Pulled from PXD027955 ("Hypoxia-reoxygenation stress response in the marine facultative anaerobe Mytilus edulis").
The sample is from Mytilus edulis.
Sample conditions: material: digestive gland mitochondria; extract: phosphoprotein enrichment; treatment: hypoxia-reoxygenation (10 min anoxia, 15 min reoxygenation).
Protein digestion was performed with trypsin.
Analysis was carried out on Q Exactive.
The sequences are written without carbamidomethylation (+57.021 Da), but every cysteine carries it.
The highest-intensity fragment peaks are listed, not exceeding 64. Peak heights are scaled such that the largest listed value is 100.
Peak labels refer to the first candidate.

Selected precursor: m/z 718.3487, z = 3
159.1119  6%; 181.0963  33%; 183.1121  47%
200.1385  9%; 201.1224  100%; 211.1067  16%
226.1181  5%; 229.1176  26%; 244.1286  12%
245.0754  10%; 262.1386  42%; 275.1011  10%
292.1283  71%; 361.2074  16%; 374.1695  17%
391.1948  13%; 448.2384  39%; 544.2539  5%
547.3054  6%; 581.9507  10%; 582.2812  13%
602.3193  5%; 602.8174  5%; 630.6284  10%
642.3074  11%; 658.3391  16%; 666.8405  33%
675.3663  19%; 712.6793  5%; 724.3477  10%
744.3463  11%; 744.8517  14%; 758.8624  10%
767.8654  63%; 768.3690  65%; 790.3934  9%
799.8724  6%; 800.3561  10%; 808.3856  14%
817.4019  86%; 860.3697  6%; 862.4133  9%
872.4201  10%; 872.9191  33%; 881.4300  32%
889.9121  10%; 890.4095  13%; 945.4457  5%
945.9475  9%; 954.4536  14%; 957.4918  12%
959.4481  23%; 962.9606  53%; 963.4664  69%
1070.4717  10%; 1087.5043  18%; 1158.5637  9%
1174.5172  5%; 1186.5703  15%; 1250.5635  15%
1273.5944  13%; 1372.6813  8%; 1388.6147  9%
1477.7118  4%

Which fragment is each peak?
262.1386 y2 +DK | 361.2074 y3 +V | 448.2384 y4 +S | 547.3054 y5 +V | 675.3663 y6 +Q | 790.3934 y7 +D | 602.3193 y10++ +RKE | 666.8405 y11++ +E | 724.3477 y12++ +D | 767.8654 y13++ +S | 817.4019 y14++ +V | 881.4300 y15++ +Q | 962.9606 y16++ +Y | 642.3074 y16+++ | 229.1176 b2 +EV | 244.1286 y2-H2O | 658.3391 y6-NH3 | 758.8624 y13-H2O++ | 872.4201 y15-H2O++ | 872.9191 y15-NH3++ | 954.4536 y16-NH3++ | 211.1067 b2-H2O | 374.1695 b3-H2O | 201.1224 a2 | 712.6793 prec-NH3+++ | 245.0754 int DE | 292.1283 int YQ | 391.1948 int VYQ | 602.8174 y10++ iso1 | 768.3690 y13++ iso1 | 963.4664 y16++ iso1

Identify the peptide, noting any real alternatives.
EVYQVSDERKEDQVSVDK
Estimated confidence: confident, 99%
Could also be: none